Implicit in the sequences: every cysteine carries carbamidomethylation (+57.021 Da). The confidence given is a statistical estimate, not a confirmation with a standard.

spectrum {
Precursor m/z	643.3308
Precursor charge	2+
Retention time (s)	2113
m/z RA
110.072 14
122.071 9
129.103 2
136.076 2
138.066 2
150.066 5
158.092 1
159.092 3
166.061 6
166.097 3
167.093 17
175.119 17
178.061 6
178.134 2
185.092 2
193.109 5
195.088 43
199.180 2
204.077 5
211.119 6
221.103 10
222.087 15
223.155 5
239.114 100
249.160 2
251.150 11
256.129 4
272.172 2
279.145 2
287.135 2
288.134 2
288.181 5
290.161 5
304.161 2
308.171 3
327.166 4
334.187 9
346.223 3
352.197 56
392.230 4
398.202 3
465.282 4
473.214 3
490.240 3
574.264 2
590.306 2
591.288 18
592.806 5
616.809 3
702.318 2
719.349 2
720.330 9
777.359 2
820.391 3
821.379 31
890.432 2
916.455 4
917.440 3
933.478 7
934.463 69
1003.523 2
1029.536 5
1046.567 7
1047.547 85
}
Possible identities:
* THLLTETWQ[+0.9840]R: 99%
Mods: deamidation on Q9; Molecular formula: C57H88N16O18; Bonds covered: 9 of 9; Observed mass: 1284.647 Da
Fragment ions: 110.072 -> imm. H, 158.092 -> y1-NH3, 159.092 -> imm. W, 175.119 -> y1, 211.119 -> a2, 221.103 -> b2-H2O, 223.155 -> int(HL-CO), 239.114 -> b2, 251.150 -> int(HL), 287.135 -> y2-NH3, 288.134 -> int(TW), 304.161 -> y2, 334.187 -> b3-H2O, 352.197 -> b3, 465.282 -> b4, 473.214 -> y3-NH3, 490.240 -> y3, 574.264 -> y4-NH3, 591.288 -> y4, 592.806 -> y9++, 702.318 -> y5-H2O, 720.330 -> y5, 821.379 -> y6, 916.455 -> y7-H2O, 917.440 -> y7-NH3, 934.463 -> y7, 1029.536 -> y8-H2O, 1047.547 -> y8

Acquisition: Material from Homo sapiens was analysed. Proteins were cut into peptides with trypsin. The fragments were produced by HCD.